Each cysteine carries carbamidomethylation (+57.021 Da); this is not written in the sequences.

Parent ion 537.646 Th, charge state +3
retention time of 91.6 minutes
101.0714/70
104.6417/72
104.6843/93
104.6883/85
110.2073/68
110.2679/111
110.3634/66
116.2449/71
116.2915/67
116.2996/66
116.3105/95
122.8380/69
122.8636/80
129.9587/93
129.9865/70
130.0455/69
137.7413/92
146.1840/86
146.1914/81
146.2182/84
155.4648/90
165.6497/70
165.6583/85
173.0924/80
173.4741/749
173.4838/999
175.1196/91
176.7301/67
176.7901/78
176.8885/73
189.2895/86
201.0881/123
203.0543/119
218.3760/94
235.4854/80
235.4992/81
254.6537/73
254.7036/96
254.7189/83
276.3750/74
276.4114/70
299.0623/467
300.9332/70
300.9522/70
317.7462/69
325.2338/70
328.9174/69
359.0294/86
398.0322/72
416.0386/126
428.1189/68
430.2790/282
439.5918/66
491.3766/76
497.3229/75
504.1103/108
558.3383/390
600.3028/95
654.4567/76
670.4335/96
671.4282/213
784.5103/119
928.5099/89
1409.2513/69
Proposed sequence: AEVTQAVQLLQGVVR
Confidence: secure
Formula: C70H123N21O22; Calculated mass: 1609.9152 Da; Matched intensity: 19%; Backbone bonds with an ion: 7 of 14; Stretches of unproven order: A1-E2, V3-A6, V7-Q8, G12-V14
Explained peaks:
101.0714/70 imm. Q
104.6417/72 ?
104.6843/93 ?
104.6883/85 ?
110.2073/68 ?
110.2679/111 ?
110.3634/66 ?
116.2449/71 ?
116.2915/67 ?
116.2996/66 ?
116.3105/95 ?
122.8380/69 ?
122.8636/80 ?
129.9587/93 ?
129.9865/70 ?
130.0455/69 ?
137.7413/92 ?
146.1840/86 ?
146.1914/81 ?
146.2182/84 ?
155.4648/90 ?
165.6497/70 ?
165.6583/85 ?
173.0924/80 a2
173.4741/749 ?
173.4838/999 ?
175.1196/91 y1
176.7301/67 ?
176.7901/78 ?
176.8885/73 ?
189.2895/86 ?
201.0881/123 b2
203.0543/119 ?
218.3760/94 ?
235.4854/80 ?
235.4992/81 ?
254.6537/73 ?
254.7036/96 ?
254.7189/83 ?
276.3750/74 ?
276.4114/70 ?
299.0623/467 ?
300.9332/70 ?
300.9522/70 ?
317.7462/69 ?
325.2338/70 ?
328.9174/69 ?
359.0294/86 ?
398.0322/72 ?
416.0386/126 ?
428.1189/68 ?
430.2790/282 y4
439.5918/66 ?
491.3766/76 ?
497.3229/75 ?
504.1103/108 ?
558.3383/390 y5
600.3028/95 b6
654.4567/76 ?
670.4335/96 ?
671.4282/213 y6
784.5103/119 y7
928.5099/89 ?
1409.2513/69 ?

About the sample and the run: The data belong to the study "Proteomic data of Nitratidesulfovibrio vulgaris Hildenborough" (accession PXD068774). Source species: Nitratidesulfovibrio vulgaris str. Hildenborough. Conditions of this sample: strain: Hildenborough DSM 644; material: whole cell pellet; treatment: no sulfamethoxazole; dose: 0 µM; medium: hydrogen, acetate, sulfate; time: day 31, late stationary phase; extract: tryptic digest of crude extract. Cleavage enzyme: trypsin. Acquisition: HCD on Orbitrap Fusion.